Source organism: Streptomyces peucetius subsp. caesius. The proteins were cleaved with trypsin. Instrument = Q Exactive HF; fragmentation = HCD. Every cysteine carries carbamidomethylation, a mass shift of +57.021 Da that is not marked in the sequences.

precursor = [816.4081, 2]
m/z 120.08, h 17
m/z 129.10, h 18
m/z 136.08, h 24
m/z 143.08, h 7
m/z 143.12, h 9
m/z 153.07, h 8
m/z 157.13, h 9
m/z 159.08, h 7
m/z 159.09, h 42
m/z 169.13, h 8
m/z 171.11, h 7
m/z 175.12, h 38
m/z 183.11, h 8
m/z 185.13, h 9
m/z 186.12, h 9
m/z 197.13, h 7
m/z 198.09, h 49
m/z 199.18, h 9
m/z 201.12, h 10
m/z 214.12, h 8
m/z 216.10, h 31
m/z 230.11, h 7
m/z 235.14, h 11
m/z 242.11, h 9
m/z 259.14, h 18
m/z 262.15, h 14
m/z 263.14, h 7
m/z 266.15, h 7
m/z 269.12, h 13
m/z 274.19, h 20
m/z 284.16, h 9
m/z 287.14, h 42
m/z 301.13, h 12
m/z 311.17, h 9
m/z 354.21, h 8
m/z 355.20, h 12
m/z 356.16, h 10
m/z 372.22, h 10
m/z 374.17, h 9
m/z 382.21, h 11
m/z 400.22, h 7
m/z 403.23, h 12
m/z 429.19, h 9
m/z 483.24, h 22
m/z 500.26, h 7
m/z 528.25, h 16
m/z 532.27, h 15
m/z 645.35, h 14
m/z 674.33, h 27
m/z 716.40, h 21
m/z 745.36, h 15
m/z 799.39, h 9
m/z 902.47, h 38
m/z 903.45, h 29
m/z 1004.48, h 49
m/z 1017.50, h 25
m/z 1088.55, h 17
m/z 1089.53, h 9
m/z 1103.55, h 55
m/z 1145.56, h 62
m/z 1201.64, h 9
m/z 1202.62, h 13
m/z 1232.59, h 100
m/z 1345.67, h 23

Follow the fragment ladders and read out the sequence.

The precursor's neutral mass is 1630.802 Da, given m/z 816.4081 and charge 2+.

Reading the y ions from the C-terminus, with water plus a proton (19.018) as the start:
y1 175.12: +156.10 = R
y2 274.19: +99.07 = V
y3 403.23: +129.04 = E
y4 532.27: +129.04 = E
y5 645.35: +113.08 = L/I
y6 716.40: +71.05 = A
y7 902.47: +186.07 = W
y8 1017.50: +115.03 = D
y9 1088.55: +71.05 = A
y10 1145.56: +57.01 = G
y11 1232.59: +87.03 = S
y12 1345.67: +113.08 = L/I
Going from the last y ion to the whole peptide (MH+): 286.14 = a gap that this step does not resolve

The b-ion series, read from the N-terminus, with a start of 1.007 (one proton):
b? 216.10: +215.09 = a gap (could be N + T, or Q + S, in either order)
b? 287.14: +71.04 = A
b? 400.22: +113.08 = L/I

What the steps support is <215.09>ALSGADWALEEVR; they leave the rest open. L = Leu or Ile.

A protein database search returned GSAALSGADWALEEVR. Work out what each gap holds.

215.09: GSA, 215.091 by calculation
Its calculated mass is 1630.795 Da, and the precursor gives 1630.802.

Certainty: 99%
Annotation: [(175.12, "y1"), (274.19, "y2"), (403.23, "y3"), (532.27, "y4"), (645.35, "y5"), (716.40, "y6"), (902.47, "y7"), (1017.50, "y8"), (1088.55, "y9"), (1145.56, "y10"), (1232.59, "y11"), (1345.67, "y12"), (216.10, "b3"), (287.14, "b4"), (400.22, "b5"), (198.09, "b3-H2O"), (269.12, "b4-H2O"), (382.21, "b5-H2O"), (259.14, "a4"), (372.22, "a5"), (143.08, "AA internal"), (157.13, "AL-CO internal"), (159.08, "SA internal"), (183.11, "LS-H2O internal"), (185.13, "AL internal"), (201.12, "LS internal"), (230.11, "SAA internal"), (159.09, "Imm-W")]